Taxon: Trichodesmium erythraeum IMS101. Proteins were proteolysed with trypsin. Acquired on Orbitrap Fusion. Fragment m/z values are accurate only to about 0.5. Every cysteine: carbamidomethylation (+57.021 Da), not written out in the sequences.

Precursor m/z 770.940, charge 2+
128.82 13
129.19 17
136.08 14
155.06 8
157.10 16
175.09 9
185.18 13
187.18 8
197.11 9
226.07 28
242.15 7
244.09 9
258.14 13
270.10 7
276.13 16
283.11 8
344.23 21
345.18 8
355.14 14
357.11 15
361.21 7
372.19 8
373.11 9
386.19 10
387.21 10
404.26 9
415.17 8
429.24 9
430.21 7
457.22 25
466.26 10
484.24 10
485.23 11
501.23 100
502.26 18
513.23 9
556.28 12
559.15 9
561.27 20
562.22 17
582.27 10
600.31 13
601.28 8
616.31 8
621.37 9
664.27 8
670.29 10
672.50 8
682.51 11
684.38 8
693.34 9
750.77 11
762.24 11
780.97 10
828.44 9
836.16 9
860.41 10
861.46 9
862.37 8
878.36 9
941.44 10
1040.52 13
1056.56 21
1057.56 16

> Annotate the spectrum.
276.13 (y2); 404.26 (y3); 501.23 (y4); 600.31 (y5); 860.41 (y7); 1056.56 (y9); 185.18 (b2); 242.15 (b3); 357.11 (b4); 485.23 (b5); 582.27 (b6); 828.44 (b8); 415.17 (b8++); 941.44 (b9); 1040.52 (b10); 258.14 (y2-H2O); 386.19 (y3-H2O); 484.24 (y4-NH3); 664.27 (b7-NH3); 157.10 (a2); 457.22 (a5); 502.26 (y4 M+1); 1057.56 (y9 M+1)

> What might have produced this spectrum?
LAGDKPVFLVPQEK (secure)

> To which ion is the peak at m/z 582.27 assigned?
For m/z 582.27, the assignment is b6: the first 6 residues (LAGDKP), charge 1+.